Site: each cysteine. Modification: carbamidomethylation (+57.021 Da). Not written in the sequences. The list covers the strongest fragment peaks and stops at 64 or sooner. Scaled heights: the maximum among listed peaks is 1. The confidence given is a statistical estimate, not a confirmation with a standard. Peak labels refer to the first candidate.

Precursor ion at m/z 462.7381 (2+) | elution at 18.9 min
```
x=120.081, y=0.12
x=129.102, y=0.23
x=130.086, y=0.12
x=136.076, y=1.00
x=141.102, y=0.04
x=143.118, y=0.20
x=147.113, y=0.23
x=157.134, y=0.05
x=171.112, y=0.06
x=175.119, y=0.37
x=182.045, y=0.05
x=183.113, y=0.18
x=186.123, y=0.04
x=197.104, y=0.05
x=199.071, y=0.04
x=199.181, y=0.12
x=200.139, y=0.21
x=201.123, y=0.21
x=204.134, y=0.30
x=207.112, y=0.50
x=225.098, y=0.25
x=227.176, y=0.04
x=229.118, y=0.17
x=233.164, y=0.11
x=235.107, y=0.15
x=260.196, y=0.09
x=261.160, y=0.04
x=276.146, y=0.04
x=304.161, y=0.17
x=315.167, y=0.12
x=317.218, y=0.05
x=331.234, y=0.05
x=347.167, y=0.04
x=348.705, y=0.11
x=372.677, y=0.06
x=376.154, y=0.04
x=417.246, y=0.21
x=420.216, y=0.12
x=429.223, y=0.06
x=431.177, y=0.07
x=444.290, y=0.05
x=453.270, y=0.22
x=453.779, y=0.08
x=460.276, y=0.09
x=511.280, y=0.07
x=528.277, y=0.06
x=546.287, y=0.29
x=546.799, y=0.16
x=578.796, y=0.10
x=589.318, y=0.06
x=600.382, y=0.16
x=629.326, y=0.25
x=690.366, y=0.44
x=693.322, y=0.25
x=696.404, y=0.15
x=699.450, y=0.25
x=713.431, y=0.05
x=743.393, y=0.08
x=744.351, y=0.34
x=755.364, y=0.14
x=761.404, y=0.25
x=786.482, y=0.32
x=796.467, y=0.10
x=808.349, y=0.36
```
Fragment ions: 147.11: y1 +K; 260.20: y2 +L; 331.23: y3 +A; 460.28: y4 +E; 589.32: y5 +E; 690.37: y6 +T; 761.40: y7 +A; 235.11: b2 +YA; 129.10: y1-H2O; 130.09: y1-NH3; 743.39: y7-H2O; 207.11: a2; 431.18: int ATEE; 136.08: immonium Y
Top candidate: YATEEALK (confidence 99%)
Modifications: none; Elemental formula: C41H65N9O15; Calculated monoisotopic mass: 923.4600 Da; Share of listed intensity explained: 32%; Bond coverage: 7 of 7; Protein match: Ubiquitin-conjugating enzyme E2 H (UBE2H, P62256); Protein positions: 148-155; Species: Homo sapiens

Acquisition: The sample was prepared from Homo sapiens. Sample details: strain: SUM159; material: cancer cells; resistance: MZ1-resistant; extract: total proteome. Digestion enzyme: trypsin. Tandem mass spectra were obtained by HCD.